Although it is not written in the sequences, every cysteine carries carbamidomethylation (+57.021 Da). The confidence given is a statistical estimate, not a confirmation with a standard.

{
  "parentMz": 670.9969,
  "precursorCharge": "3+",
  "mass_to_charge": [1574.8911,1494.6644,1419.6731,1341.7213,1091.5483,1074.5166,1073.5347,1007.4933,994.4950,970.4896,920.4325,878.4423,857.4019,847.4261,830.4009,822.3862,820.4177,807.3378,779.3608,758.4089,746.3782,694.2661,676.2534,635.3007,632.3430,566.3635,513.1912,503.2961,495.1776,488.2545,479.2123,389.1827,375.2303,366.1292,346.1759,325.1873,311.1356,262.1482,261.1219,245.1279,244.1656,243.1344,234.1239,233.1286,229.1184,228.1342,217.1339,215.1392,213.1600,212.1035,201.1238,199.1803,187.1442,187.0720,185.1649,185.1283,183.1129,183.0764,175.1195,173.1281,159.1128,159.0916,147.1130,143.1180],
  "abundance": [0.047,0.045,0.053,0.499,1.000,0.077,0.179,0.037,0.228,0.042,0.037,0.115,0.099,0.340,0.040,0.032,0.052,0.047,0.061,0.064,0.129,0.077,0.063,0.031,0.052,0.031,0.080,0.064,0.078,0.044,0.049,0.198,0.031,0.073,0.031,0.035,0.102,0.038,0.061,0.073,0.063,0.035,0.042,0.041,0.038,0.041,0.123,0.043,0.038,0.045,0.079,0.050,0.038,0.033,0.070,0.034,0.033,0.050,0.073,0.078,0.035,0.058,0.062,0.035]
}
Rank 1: EAQSDYILPFTNEQLSR [secure]
Mods: none; Chemical formula: C88H135N23O31; Theoretical neutral mass: 2009.9694 Da; Mass error: -0.3 ppm; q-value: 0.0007; Source protein: Dolichyl-diphosphooligosaccharide--protein glycosyltransferase subunit 1 (SMACR_05819, A0A8S8ZKJ2); Location: 82-98; Observed mass: 2009.969 Da
Fragment matches: int(LS-CO) 173.1281; y1 175.1195; b2-H2O 183.0764; int(LS-H2O) 183.1129; int(LS) 201.1238; y2-NH3 245.1279; y2 262.1482; b3-H2O 311.1356; int(PFT) 346.1759; int(SDY) 366.1292; y3 375.2303; int(SDYI) 479.2123; y4 503.2961; b5-H2O 513.1912; y5 632.3430; b6-H2O 676.2534; b6 694.2661; y6 746.3782; a7 779.3608; b7 807.3378; y7-NH3 830.4009; y7 847.4261; b8 920.4325; y8 994.4950; y9-H2O 1073.5347; y9-NH3 1074.5166; y9 1091.5483

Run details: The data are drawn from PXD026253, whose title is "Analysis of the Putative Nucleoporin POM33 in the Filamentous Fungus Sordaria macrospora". Organism: Sordaria macrospora. Sample details: material: mycelium; medium: biomalt maize medium (BMM), liquid; time: 3 days growth; extract: anti-TagRFP-T pulldown, in-gel tryptic digest. Digestion enzyme: trypsin. The data come from Q Exactive HF. The peak lists were processed by MaxQuant, which moves fragments of known charge to their 1+ m/z.